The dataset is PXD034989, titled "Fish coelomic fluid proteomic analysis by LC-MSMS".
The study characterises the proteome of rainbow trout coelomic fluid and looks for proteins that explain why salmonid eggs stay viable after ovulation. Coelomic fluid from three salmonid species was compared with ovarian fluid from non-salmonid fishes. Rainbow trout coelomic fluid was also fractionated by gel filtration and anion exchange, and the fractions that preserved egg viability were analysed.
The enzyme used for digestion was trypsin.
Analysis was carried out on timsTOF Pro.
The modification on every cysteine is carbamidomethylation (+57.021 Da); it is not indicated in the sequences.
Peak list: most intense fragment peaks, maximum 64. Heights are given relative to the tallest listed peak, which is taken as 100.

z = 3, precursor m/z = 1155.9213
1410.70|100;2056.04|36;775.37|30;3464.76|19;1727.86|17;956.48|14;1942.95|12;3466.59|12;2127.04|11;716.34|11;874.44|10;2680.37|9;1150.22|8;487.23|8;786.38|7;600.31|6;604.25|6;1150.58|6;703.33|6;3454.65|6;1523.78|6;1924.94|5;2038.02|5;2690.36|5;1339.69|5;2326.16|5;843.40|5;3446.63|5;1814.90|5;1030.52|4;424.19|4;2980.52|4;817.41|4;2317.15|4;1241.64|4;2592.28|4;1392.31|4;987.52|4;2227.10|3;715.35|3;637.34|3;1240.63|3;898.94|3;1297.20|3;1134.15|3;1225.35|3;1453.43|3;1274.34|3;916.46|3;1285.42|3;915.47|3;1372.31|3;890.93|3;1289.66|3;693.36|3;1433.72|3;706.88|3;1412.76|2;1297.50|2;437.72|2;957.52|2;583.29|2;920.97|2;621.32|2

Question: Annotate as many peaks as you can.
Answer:
mz,ion
424.19,internal PYY
437.72,y7^2
487.23,b4
583.29,b5-NH3
600.31,b5
693.36,internal PYYLVG
715.35,b6
775.37,y6
786.38,b7
817.41,y13-H2O^2
843.40,b8
874.44,y7
956.48,b9
987.52,y8
1150.58,y9
1240.63,b12
1241.64,b12 isotope
1339.69,b13
1410.70,y11
1433.72,y26^2
1523.78,y12
1727.86,b17
1814.90,b18
1924.94,b19-H2O
1942.95,b19
2038.02,b20-H2O
2056.04,b20
2127.04,y18
2592.28,b24
2680.37,y24

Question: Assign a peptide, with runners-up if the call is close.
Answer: NLMQIDAGLGQVVATDTSQIPYYLVGDEWIR
Conf.: very strong

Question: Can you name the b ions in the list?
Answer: b4, b5, b6, b7, b8, b9, b12, b13, b17, b18, b19, b20 and b24.

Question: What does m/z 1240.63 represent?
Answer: At m/z 1240.63: b12, corresponding to the first 12 residues (NLMQIDAGLGQV), charge 1+.